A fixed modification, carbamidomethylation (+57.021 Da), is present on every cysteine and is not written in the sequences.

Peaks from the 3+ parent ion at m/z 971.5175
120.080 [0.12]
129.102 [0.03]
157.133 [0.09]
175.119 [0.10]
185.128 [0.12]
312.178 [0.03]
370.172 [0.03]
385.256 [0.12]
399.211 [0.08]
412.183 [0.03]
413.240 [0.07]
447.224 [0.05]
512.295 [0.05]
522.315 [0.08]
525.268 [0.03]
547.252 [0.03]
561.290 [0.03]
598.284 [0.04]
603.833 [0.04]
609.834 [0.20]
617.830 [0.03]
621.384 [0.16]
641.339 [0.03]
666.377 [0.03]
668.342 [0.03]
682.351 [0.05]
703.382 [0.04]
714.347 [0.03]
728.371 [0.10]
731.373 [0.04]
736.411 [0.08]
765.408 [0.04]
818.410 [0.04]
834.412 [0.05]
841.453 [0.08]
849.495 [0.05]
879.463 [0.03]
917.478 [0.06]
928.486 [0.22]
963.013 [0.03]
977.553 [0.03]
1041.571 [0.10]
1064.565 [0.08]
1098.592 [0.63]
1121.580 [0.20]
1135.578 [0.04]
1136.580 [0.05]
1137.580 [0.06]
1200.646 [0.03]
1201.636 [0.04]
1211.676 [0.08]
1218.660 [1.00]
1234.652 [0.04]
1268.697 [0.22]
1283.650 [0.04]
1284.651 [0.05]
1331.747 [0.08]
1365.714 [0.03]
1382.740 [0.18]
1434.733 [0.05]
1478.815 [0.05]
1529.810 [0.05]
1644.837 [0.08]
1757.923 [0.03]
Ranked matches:
1. TKGGM[Oxidation]IVDVFGIEAFLPGSQIDVHPIR, 0.99
Modifications: oxidation on M5
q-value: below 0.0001
Measured neutral mass: 2911.531 Da
Identified fragments: 1218.660 is y_11, 609.834 is y_11++, 621.384 is y_5, 120.080 is Imm-F, 385.256 is y_3, 175.119 is y_1, 1331.747 is y_12, 736.411 is y_6, 522.315 is y_4, 917.478 is b_9, 1137.580 is b_22-H2O++, 849.495 is y_7, 682.351 is b_13++, 1434.733 is b_14, 447.224 is FGIE internal, 1478.815 is y_13, 1234.652 is b_12, 818.410 is b_8, 1201.636 is y_11-NH3, 703.382 is b_7, 598.284 is PGSQID internal, 561.290 is b_11++, 977.553 is y_8, 1200.646 is y_11-H2O, 370.172 is PGSQ internal, 617.830 is b_12++, 666.377 is y_12++

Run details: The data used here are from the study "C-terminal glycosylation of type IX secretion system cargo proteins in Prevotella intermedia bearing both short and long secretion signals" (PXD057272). Organism: Prevotella intermedia ATCC 25611 = DSM 20706. Conditions of this sample: strain: ATCC 25611; medium: brain-heart infusion and tryptic soy broth with hemin, vitamin K and cysteine; time: 24 h growth. Protease: trypsin. Instrument of acquisition: Orbitrap Fusion Lumos.